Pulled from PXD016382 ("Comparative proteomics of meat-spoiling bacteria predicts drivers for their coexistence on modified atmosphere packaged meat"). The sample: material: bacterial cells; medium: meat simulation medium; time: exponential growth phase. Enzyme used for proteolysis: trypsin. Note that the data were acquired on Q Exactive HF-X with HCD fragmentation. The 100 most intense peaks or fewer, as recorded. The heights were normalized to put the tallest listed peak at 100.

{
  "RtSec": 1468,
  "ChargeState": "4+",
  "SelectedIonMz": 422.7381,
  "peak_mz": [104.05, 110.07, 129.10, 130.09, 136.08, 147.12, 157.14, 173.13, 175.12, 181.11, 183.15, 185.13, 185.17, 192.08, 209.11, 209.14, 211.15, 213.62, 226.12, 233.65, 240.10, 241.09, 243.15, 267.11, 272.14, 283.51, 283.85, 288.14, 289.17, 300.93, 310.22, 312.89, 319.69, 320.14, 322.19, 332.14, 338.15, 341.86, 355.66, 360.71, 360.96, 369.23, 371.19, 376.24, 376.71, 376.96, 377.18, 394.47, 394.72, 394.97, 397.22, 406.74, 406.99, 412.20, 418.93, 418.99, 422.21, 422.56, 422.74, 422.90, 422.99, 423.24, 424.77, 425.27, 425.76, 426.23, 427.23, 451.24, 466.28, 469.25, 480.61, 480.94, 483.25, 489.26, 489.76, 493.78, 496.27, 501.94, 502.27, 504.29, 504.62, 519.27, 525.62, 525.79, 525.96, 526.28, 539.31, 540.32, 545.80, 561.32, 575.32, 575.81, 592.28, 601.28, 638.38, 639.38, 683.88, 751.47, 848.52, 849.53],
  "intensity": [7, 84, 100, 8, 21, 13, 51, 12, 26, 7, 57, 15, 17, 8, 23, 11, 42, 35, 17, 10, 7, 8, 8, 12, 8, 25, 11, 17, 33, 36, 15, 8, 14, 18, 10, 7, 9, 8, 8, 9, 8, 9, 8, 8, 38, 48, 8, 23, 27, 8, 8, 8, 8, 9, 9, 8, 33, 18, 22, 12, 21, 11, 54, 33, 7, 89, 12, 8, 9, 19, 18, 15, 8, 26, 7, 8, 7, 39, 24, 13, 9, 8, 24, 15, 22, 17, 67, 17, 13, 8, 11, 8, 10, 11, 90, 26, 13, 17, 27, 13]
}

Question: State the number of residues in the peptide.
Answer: Its length is 14 residues.

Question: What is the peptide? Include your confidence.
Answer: {"LAHEM[Oxidation]NKPIVIHNR": "confident, 99%"}

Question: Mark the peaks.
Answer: y(1) 175.12, y(2) 289.17, y(3) 426.23, y(3)^2 213.62, y(4) 539.31, y(5) 638.38, y(5)^2 319.69, y(6) 751.47, y(6)^2 376.24, y(7) 848.52, y(7)^2 424.77, y(7)^3 283.51, y(11)^2 683.88, y(12)^3 501.94, y(12)^4 376.71, y(13)^3 525.62, y(13)^4 394.47, b(2) 185.13, b(3) 322.19, b(4) 451.24, b(4)^2 226.12, b(9)^2 525.79, b(10)^2 575.32, y(2)-17 272.14, b(7)-17^2 412.20, a(2) 157.14, a(4) 423.24, prec-64^4 406.74, prec^4 422.74, internal AH-28 181.11, internal PI-28 183.15, internal AH 209.11, internal PI 211.15, internal NK 243.15, internal HE 267.11, internal PIV 310.22, internal AHE-18 320.14, internal AHE 338.15, immonium M 104.05, immonium H 110.07, y(7)^3 isotope 283.85, y(12)^4 isotope 376.96, y(13)^4 isotope 394.72, y(13)^4 2nd isotope 394.97, prec^4 isotope 422.99, y(7)^2 isotope 425.27, y(12)^3 isotope 502.27, y(13)^3 isotope 525.96, y(13)^3 2nd isotope 526.28, y(4) isotope 540.32, b(10)^2 isotope 575.81